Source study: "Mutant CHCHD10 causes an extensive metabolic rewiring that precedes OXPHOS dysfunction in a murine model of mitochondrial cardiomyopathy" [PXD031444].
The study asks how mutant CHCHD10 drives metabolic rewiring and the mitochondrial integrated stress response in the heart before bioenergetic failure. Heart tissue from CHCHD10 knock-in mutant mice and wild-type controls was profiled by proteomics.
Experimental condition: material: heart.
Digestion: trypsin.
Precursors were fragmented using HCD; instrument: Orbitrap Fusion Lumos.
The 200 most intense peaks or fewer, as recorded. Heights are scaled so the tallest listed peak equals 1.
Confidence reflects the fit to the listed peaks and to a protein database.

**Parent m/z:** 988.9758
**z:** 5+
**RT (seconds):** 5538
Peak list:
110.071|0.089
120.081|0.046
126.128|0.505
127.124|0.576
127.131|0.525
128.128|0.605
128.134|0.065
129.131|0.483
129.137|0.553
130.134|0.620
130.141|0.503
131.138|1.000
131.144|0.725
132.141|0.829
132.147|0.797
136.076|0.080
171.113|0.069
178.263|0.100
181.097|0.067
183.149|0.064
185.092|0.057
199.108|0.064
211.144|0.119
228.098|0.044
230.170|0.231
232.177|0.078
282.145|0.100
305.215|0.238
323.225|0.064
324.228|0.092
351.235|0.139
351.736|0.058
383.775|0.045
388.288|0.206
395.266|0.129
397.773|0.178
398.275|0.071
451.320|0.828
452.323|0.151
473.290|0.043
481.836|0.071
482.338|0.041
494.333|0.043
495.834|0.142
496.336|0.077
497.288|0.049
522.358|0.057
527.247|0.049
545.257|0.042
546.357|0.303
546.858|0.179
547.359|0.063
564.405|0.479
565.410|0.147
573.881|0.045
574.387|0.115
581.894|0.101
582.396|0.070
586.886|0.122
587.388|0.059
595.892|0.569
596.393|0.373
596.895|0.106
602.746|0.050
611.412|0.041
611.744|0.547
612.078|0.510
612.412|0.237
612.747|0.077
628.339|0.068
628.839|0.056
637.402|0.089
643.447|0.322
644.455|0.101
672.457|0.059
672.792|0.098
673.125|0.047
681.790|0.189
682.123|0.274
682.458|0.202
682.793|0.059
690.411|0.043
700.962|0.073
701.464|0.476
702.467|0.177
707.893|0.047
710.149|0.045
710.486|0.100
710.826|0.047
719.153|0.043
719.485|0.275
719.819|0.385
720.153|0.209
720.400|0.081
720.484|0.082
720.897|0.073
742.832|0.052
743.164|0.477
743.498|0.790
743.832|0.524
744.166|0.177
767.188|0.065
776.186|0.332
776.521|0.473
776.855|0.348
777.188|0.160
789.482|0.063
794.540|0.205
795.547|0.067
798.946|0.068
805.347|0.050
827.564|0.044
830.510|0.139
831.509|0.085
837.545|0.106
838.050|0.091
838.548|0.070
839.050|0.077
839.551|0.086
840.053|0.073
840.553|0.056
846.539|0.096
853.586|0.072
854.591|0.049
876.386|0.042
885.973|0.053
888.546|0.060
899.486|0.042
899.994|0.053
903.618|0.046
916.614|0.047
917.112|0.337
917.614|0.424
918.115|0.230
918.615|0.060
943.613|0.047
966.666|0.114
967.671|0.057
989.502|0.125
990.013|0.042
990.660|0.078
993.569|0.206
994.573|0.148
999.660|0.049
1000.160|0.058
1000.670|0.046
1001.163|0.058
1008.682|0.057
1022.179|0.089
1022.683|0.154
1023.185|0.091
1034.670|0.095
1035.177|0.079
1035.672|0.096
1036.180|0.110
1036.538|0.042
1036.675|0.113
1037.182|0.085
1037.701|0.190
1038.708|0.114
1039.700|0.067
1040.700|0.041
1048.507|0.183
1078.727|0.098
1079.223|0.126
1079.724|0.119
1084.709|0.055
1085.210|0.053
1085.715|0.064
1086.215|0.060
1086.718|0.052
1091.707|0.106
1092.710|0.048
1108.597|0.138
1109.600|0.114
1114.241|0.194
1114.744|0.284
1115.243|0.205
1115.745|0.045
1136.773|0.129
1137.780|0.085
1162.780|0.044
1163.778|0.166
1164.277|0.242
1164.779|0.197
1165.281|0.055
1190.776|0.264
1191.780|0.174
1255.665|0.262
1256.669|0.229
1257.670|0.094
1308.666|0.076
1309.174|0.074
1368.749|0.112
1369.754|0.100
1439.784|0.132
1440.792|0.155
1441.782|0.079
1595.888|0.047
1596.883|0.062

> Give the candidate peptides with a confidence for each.
[+304.2071]-GK[+304.2071]PVTVPLK[+304.2071]PLIAVPTTSGTGSETTGVAIFDYEHLK[+304.2071] (confidence 0.99)

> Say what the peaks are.
reporter ion = 131.138, reporter ion = 132.141, y(1) = 451.320, reporter ion = 132.147, b(13)^3+ iso1 = 743.498, reporter ion = 131.144, reporter ion = 130.134, reporter ion = 128.128, reporter ion = 127.124, b(6)^2+ = 595.892, reporter ion = 129.137, b(9)^3+ = 611.744, reporter ion = 127.131, b(13)^3+ iso2 = 743.832, b(9)^3+ iso1 = 612.078, reporter ion = 126.128, reporter ion = 130.141, reporter ion = 129.131, y(2) = 564.405, b(13)^3+ = 743.164, y(3) = 701.464, b(14)^3+ iso1 = 776.521, b(9)^2+ iso1 = 917.614, b(12)^3+ iso1 = 719.819, b(6)^2+ iso1 = 596.393, b(14)^3+ iso2 = 776.855, b(9)^2+ = 917.112, b(14)^3+ = 776.186, int PLK[+304.2071] = 643.447, b(5)^2+ = 546.357, b(13)^2+ iso1 = 1114.744, b(12)^3+ = 719.485, b(11)^3+ iso1 = 682.123, b(6) = 1190.776, y(7) = 1255.665, b(14)^2+ iso1 = 1164.277, whole tag = 305.215, b(9)^3+ iso2 = 612.412, b(9)^2+ iso2 = 918.115, y(7) iso1 = 1256.669, b(12)^3+ iso2 = 720.153, y(5) = 993.569, b(2) = 794.540, b(13)^2+ iso2 = 1115.243, b(11)^3+ iso2 = 682.458, b(14)^2+ iso2 = 1164.779, b(13)^2+ = 1114.241, b(11)^3+ = 681.790, b(5)^2+ iso1 = 546.858, b(2)^2+ = 397.773, y(3) iso1 = 702.467, b(13)^3+ iso3 = 744.166, b(6) iso1 = 1191.780, b(14)^2+ = 1163.778, b(14)^3+ iso3 = 777.188, y(9) iso1 = 1440.792, b(11)^2+ iso1 = 1022.683, y(1) iso1 = 452.323, y(5) iso1 = 994.573, y(2) iso1 = 565.410, b(4)^2+ = 495.834, y(4) = 830.510, y(3)^2+ = 351.235, y(6) = 1108.597, y(9) = 1439.784, int PLIA = 395.266, b(12)^2+ iso1 = 1079.223, b(6)-H2O^2+ = 586.886, b(12)^2+ iso2 = 1079.724, int PL = 211.144, int PLK[+304.2071]PLI = 966.666, y(6) iso1 = 1109.600, y(8) = 1368.749, b(6)^2+ iso2 = 596.895, b(5) = 1091.707, int PLK[+304.2071] iso1 = 644.455, y(8) iso1 = 1369.754, b(12)^2+ = 1078.727, y(7) iso2 = 1257.670, int PLI = 324.228, b(11)^2+ iso2 = 1023.185, b(11)^2+ = 1022.179, imm. H = 110.071, y(4) iso1 = 831.509, b(12)^3+ iso3 = 720.484, y(9)^2+ = 720.400, imm. Y = 136.076, b(4) = 990.660, b(4)^2+ iso1 = 496.336, b(9)^3+ iso3 = 612.747, b(8)^2+ = 700.962, y(9)^2+ iso1 = 720.897, int PLK[+304.2071]PL = 853.586, b(2)^2+ iso1 = 398.275, int AV = 171.113, y(7)^2+ = 628.339, int PT-H2O = 181.097, b(2) iso1 = 795.547, reporter ion = 128.134, int PL-CO = 183.149, int PT = 199.108, b(5)^2+ iso2 = 547.359, y(11) iso1 = 1596.883, b(9)^2+ iso3 = 918.615, b(11)^3+ iso3 = 682.793, b(6)-H2O^2+ iso1 = 587.388, y(3)^2+ iso1 = 351.736, int PLK[+304.2071]PLI iso1 = 967.671, y(7)^2+ iso1 = 628.839, b(14)^2+ iso3 = 1165.281, y(13)^2+ iso1 = 899.994, int PLK[+304.2071]PL iso1 = 854.591, y(5)^2+ = 497.288, b(5) iso1 = 1092.710, y(11) = 1595.888, imm. F = 120.081, b(13)^2+ iso3 = 1115.745, a(6) = 1162.780, int PLIAV = 494.333, int PTTSGT = 545.257, y(13)^2+ = 899.486

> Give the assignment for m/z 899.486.
That peak, m/z 899.486, is y(13)^2+: the last 13 residues (TTGVAIFDYEHLK), charge 2+.

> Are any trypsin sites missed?
No.

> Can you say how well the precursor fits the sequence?
Calculation gives m/z 988.9757, hence an error of +0.1 ppm.